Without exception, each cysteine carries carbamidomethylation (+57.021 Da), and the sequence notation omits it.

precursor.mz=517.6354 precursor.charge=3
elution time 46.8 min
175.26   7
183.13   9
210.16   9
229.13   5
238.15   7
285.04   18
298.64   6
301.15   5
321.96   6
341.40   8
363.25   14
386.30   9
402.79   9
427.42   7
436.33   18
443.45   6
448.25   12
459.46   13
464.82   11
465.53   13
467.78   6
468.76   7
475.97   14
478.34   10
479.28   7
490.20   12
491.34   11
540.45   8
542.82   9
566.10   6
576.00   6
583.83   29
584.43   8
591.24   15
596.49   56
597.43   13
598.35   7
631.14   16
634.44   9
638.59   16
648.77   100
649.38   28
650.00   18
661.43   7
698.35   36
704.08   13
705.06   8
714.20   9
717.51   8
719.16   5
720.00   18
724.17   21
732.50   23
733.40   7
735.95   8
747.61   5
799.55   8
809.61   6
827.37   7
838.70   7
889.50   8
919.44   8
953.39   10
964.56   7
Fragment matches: {"175.26": "y_1 +R", "386.30": "y_3 +NP", "596.49": "y_5 +PI", "298.64": "y_5^2", "475.97": "y_8^2 +LIK", "540.45": "y_9^2 +E", "648.77": "y_11^2 +ES", "698.35": "y_12^2 +V", "301.15": "b_5^2", "714.20": "b_6 +L", "827.37": "b_7 +I", "478.34": "b_8^2 +K", "238.15": "b_2-H2O", "583.83": "y_10^2 or b_10^2", "597.43": "y_5 iso1"}
Peptide call: (+27.99)-KVESELIKPINPR (0.85) / other (0.15)
Theoretical neutral mass: 1549.8828 Da | Precursor mass error: +1.0 ppm | Matched intensity: 38% | Cleavages seen: 9 of 12 | Source protein: Vitamin K-dependent protein S (PROS1, P07225) | Location: 433-445 | Protein's organism: Homo sapiens | Measured neutral mass: 1549.884 Da

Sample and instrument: Species sampled: Homo sapiens. Conditions of this sample: material: blood plasma, immunodepleted of 14 abundant proteins. The proteins had been digested by trypsin. The fragmentation method was CID, and the measurements were made on LTQ Orbitrap Elite. Fragment m/z values are accurate only to about 0.5.